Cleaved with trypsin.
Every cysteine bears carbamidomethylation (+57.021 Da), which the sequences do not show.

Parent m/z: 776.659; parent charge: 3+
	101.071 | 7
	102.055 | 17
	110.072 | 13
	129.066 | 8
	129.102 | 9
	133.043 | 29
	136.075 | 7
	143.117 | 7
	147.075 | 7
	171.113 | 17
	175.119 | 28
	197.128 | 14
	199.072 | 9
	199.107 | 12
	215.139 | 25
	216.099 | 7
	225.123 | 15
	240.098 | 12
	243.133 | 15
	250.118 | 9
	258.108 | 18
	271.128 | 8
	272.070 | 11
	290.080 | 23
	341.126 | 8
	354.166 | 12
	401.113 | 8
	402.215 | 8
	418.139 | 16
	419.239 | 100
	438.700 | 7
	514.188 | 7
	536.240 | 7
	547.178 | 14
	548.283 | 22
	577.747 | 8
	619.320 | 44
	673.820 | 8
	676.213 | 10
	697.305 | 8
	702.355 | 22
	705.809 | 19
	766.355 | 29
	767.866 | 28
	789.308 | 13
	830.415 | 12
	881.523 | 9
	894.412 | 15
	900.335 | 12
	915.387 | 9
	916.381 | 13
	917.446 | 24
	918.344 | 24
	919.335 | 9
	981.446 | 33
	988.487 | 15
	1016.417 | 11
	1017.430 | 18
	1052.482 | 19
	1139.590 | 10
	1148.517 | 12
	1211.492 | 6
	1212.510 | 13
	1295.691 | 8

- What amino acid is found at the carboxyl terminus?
  Arginine (R)

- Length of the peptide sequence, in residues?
  19 residues in total.

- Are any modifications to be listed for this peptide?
  Yes. To be listed: oxidation on M14.

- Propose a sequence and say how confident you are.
  ELECEQEPTCASQM(+15.99)AEPFR (prob. 0.99)

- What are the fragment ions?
  101.07: imm(Q)
102.06: a1+
133.04: imm(C(cam))
171.11: internal-PT-CO
175.12: y1+
199.11: internal-PT
215.14: a2+
216.10: internal-SQ
225.12: b2-H2O+
240.10: internal-EQ-H2O
243.13: b2+
258.11: internal-EQ
272.07: internal-EC-H2O
290.08: internal-EC
354.17: b3-H2O+
402.22: y3-NH3+
418.14: internal-CEQ
419.24: y3+
547.18: internal-ECEQ
548.28: y4+
619.32: y5+
702.36: y6-CH4SO+
705.81: y12++
766.36: y6+
789.31: b6+
830.42: y7-CH4SO+
894.41: y7+
900.34: b7-H2O+
917.45: y8-CH4SO+
918.34: b7+
981.45: y8+
988.49: y9-CH4SO+
1052.48: y9+
1148.52: y10-CH4SO+
1212.51: y10+

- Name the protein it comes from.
  Ferroportin (Slc40a1, Q9JHI9), residues 275 to 293.